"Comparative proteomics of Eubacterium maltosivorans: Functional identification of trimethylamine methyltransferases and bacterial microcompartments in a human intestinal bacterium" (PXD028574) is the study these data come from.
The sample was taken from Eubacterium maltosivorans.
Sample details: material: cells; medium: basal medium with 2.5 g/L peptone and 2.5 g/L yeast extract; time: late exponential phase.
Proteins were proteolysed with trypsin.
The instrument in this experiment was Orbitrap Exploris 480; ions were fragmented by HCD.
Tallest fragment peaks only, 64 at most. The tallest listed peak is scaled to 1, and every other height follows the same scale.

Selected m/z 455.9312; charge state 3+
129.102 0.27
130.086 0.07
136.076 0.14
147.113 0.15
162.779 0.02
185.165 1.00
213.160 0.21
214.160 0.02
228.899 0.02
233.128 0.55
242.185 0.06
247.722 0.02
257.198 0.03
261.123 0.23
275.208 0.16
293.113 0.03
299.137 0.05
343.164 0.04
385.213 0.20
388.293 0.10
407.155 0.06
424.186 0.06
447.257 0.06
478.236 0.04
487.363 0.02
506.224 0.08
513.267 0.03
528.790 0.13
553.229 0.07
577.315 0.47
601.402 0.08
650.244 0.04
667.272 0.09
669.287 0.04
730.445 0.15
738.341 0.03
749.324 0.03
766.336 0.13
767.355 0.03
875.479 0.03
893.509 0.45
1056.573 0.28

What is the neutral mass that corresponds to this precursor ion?
From (m/z − 1.00728) × 3 we get 1364.772 Da.

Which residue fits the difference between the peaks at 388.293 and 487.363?
The spacing of 99.070 matches valine (V), whose residue mass is 99.068.

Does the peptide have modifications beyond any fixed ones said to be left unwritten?
No, nothing to report.

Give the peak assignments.
a2: 185.165
int(PY-CO): 233.128
y9^2: 577.315
y7: 893.509
y8: 1056.573
y1-H2O: 129.102
int(PY): 261.123
b2: 213.160
y9^3: 385.213
y2: 275.208
y1: 147.113
y6: 730.445
immonium Y: 136.076
int(PYYENV): 766.336
y8^2: 528.790
y3: 388.293
int(PYYEN): 667.272
y5: 601.402
int(YENV): 506.224
y1-NH3: 130.086
int(PYYE): 553.229
y7^2: 447.257
int(PYY): 424.186
int(YEN): 407.155
int(IK): 242.185
int(ENV): 343.164
y2-H2O: 257.198
int(YE): 293.113
y4: 487.363

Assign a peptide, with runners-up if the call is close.
VIPYYENVIKK - 0.99